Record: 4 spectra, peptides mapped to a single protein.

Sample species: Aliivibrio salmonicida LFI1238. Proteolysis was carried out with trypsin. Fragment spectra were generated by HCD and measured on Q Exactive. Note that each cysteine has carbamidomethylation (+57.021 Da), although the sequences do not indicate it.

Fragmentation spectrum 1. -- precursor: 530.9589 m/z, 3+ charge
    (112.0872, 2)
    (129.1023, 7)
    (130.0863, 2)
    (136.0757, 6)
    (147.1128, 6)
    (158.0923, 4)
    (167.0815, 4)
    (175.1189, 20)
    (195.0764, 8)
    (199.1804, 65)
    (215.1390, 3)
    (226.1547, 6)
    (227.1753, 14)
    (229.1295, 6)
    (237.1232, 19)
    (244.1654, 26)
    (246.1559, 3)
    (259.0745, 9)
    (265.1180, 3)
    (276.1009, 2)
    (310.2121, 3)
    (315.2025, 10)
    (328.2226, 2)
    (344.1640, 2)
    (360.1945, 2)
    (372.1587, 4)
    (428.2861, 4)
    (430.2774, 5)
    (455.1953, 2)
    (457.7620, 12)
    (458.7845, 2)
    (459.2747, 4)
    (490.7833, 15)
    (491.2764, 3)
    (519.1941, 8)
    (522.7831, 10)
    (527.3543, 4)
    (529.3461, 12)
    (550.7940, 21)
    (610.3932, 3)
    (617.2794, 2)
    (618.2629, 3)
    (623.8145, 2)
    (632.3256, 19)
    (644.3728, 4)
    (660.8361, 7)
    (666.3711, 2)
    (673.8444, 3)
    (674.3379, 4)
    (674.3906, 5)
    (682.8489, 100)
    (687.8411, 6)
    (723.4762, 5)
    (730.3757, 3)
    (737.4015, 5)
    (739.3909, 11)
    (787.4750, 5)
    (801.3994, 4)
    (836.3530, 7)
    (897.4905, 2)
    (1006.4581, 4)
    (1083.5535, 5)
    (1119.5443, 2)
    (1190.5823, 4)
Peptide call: LITYGENRDVAIAR (high, 99%)
Fragment assignments: 112.0872 immonium R-NH3 | 136.0757 immonium Y | 158.0923 y1-NH3 | 175.1189 y1 | 199.1804 a2 | 215.1390 internal IT | 227.1753 b2 | 229.1295 y2-NH3 | 237.1232 internal TY-CO | 246.1559 y2 | 265.1180 internal TY | 310.2121 b3-H2O | 328.2226 b3 | 430.2774 y4 | 457.7620 y8^2+ | 529.3461 y5 | 550.7940 y10^2+ | 623.8145 y11-NH3^2+ | 632.3256 y11^2+ | 644.3728 y6 | 673.8444 y12-H2O^2+ | 674.3379 y12-NH3^2+ | 682.8489 y12^2+ | 739.3909 y13^2+ | 897.4905 y8-NH3 | 1083.5535 y10-NH3
Likely co-fragmented peptide: QM[Oxidation]IM[Oxidation]VLAPK (2+, m/z 531.79): 147.1128 y1 | 244.1654 y2 | 276.1009 b2 | 315.2025 y3 | 428.2861 y4 | 527.3543 y5 | 674.3906 y6 | 787.4750 y7

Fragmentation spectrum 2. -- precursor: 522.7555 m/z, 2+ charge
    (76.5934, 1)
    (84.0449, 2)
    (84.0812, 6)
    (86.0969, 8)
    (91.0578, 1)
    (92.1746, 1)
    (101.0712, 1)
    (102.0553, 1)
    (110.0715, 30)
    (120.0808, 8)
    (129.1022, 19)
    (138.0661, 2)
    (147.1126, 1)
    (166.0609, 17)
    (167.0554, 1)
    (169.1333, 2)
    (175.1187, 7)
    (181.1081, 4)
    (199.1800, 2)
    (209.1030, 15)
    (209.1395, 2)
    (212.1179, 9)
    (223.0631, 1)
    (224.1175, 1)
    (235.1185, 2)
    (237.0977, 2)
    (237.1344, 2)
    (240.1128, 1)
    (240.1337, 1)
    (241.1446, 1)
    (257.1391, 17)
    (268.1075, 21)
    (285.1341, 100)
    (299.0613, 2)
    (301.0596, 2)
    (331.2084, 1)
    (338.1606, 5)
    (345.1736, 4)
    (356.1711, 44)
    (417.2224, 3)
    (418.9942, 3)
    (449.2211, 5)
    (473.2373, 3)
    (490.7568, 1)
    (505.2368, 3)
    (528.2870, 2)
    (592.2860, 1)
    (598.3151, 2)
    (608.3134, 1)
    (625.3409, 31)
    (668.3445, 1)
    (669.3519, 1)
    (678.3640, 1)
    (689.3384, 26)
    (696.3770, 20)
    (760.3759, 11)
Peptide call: FHAPGGM[Oxidation]GVR (high, 99%)
Fragment assignments: 110.0715 immonium H | 120.0808 immonium F | 175.1187 y1 | 181.1081 internal HA-CO | 209.1030 internal HA | 257.1391 a2 | 285.1341 b2 | 331.2084 y3 | 338.1606 b3-H2O | 345.1736 y7^2+ | 356.1711 b3 | 417.2224 y9-CH4SO^2+ | 449.2211 y9^2+ | 490.7568 prec-CH4SO^2+ | 528.2870 y6-CH4SO | 592.2860 y6 | 625.3409 y7-CH4SO | 689.3384 y7 | 696.3770 y8-CH4SO | 760.3759 y8

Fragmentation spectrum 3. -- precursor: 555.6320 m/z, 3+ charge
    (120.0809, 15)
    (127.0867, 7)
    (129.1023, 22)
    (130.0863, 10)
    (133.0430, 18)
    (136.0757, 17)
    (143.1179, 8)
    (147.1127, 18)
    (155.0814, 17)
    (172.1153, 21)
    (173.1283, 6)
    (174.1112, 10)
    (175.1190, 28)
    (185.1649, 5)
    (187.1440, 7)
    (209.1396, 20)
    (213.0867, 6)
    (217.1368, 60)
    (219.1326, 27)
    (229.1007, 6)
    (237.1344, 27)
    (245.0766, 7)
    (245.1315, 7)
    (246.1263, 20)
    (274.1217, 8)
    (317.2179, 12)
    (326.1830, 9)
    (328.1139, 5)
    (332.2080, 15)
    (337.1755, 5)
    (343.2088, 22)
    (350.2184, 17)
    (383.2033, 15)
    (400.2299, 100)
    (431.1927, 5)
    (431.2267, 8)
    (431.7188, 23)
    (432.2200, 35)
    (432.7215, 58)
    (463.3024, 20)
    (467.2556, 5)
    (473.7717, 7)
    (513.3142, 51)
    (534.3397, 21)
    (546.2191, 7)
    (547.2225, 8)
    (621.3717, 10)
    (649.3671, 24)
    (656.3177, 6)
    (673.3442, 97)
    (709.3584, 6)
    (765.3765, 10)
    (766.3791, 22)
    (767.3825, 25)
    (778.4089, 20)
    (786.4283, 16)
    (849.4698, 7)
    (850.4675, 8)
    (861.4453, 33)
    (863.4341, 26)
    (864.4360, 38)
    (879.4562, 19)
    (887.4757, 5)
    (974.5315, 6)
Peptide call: HVLLADETICIGPAR (high, 99%)
Fragment assignments: 127.0867 internal GP-CO | 133.0430 immonium C(cam) | 155.0814 internal GP | 175.1190 y1 | 209.1396 a2 | 237.1344 b2 | 245.0766 internal DE | 246.1263 internal IC-CO | 274.1217 internal IC | 326.1830 y3-NH3 | 332.2080 b3-H2O | 337.1755 y6^2+ | 343.2088 y3 | 350.2184 b3 | 383.2033 y4-NH3 | 400.2299 y4 | 431.2267 b8-H2O^2+ | 463.3024 b4 | 513.3142 y5 | 534.3397 b5 | 621.3717 a6 | 649.3671 b6 | 656.3177 y6-NH3 | 673.3442 y6 | 778.4089 b7 | 786.4283 y7 | 861.4453 b8-H2O | 879.4562 b8 | 887.4757 y8 | 974.5315 b9-H2O

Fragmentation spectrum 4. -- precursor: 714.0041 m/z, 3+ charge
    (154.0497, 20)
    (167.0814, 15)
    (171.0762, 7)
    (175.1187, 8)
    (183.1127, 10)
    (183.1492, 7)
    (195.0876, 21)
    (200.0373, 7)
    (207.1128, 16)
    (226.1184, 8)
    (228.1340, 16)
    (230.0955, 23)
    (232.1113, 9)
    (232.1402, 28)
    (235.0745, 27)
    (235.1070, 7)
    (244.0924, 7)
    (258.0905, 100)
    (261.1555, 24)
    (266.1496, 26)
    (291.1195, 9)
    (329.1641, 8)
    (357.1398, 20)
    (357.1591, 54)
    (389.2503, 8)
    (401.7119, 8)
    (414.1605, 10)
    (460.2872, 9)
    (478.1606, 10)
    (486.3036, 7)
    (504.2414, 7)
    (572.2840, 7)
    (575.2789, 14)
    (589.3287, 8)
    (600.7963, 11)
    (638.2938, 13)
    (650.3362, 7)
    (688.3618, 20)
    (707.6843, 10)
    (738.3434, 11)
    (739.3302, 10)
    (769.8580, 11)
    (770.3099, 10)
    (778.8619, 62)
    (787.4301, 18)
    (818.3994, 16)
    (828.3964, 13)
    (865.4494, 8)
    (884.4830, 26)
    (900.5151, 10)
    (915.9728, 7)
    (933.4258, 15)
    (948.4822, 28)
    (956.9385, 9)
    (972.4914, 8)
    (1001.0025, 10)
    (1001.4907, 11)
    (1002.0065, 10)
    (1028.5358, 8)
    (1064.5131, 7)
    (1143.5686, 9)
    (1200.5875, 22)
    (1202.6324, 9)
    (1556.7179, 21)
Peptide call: AGVPCVPGSDGPLDNDEAKNK (high, 99%)
Fragment assignments: 228.1340 b3 | 261.1555 y2 | 357.1398 internal PGSD | 357.1591 internal VPC | 389.2503 y3 | 414.1605 internal PGSDG | 460.2872 y4 | 572.2840 y10^2+ | 589.3287 y5 | 600.7963 y11^2+ | 638.2938 y18^3+ | 769.8580 y15-H2O^2+ | 778.8619 y15^2+ | 818.3994 y7 | 828.3964 y16^2+ | 933.4258 y8 | 956.9385 y18^2+ | 1143.5686 y10 | 1200.5875 y11 | 1556.7179 y15

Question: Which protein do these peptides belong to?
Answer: Biotin carboxylase (accC, B6ENA2).

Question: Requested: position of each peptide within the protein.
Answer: HVLLADETICIGPAR (41-55), AGVPCVPGSDGPLDNDEAKNK (126-146), FHAPGGMGVR (357-366), LITYGENRDVAIAR (388-401).

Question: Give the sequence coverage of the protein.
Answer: 13% (60 of 447 residues).